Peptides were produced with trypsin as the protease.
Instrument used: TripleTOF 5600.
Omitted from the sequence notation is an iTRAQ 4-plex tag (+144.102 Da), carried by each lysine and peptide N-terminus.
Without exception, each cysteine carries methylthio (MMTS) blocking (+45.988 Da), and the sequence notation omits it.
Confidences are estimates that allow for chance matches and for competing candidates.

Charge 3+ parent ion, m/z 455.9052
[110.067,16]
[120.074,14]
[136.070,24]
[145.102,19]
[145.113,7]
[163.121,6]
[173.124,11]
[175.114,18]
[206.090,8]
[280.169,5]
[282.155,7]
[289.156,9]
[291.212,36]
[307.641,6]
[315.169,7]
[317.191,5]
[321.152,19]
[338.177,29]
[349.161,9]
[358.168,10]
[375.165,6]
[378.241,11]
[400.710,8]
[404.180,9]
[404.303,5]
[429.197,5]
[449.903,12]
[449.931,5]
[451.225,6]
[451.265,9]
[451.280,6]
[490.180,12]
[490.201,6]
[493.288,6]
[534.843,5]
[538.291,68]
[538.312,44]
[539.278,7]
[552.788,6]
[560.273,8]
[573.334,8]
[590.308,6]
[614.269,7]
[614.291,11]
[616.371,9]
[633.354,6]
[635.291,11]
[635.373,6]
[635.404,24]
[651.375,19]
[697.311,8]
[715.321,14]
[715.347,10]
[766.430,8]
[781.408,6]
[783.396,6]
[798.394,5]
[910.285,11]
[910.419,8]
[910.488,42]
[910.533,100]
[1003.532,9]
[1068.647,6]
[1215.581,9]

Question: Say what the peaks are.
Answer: 175.11 [y1] | 338.18 [y2] | 451.27 [y3] | 538.29 [y4] | 651.38 [y5] | 429.20 [b2] | 614.27 [b4] | 307.64 [b4++] | 715.32 [b5] | 358.17 [b5++] | 321.15 [y2-NH3] | 633.35 [y5-H2O] | 697.31 [b5-H2O] | 349.16 [b5-H2O++] | 449.90 [p-H2O+++] | 110.07 [immonium H]

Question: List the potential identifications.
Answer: HM[+15.9949]ANTLSLYR
Confidence: 99%

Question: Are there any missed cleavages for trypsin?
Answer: Missed cleavages: none.

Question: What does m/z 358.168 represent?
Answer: The peak at m/z 358.168 is b5++: the first 5 residues (HMANT), charge 2+.

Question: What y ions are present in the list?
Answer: y1, y2, y3, y4 and y5.